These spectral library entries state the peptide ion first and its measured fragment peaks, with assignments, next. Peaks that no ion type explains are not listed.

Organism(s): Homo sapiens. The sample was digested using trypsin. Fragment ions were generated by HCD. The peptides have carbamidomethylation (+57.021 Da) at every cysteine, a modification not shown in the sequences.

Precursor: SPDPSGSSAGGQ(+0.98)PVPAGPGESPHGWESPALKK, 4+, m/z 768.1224
- 129.103,9 y1-H2O
- 141.103,9 internal PA-CO
- 147.114,3 y1
- 169.099,10 internal PA
- 169.135,21 internal PV-CO
- 187.073,4 internal GQ(+0.98)
- 197.130,7 internal PV
- 226.121,8 internal PAG
- 244.094,4 internal GGQ(+0.98)
- 275.210,6 y2
- 284.126,3 internal GQ(+0.98)P
- 300.121,4 b3
- 341.150,3 internal GGQ(+0.98)P
- 484.208,2 b5
- 509.240,4 internal PAGPGE
- 540.616,3 y15^3+
- 556.387,5 y5
- 615.654,57 y18^3+
- 628.263,5 b7
- 643.420,6 y6
- 668.857,3 y12^2+
- 697.281,3 b8-H2O
- 761.892,3 y14^2+
- 786.340,7 b9
- 810.419,16 y15^2+
- 825.345,2 b10-H2O
- 838.930,33 y16^2+
- 843.353,4 b10
- 874.449,15 y17^2+
- 882.363,4 b11-H2O
- 900.377,8 b11
- 913.972,6 y18-H2O^2+
- 922.977,100 y18^2+
- 972.514,3 y19^2+
- 1011.410,13 b12-H2O
- 1015.568,7 y9
- 1021.039,8 y20^2+
- 1029.420,56 b12
- 1207.538,5 b14-H2O
- 1225.545,18 b14
- 1249.678,8 y11
- 1336.709,4 y12
ID confidence: 95%
Lower-ranked matches: PSDPSGSSAGGQ(+0.98)PVPAGPGESPHGWESPALKK: 5%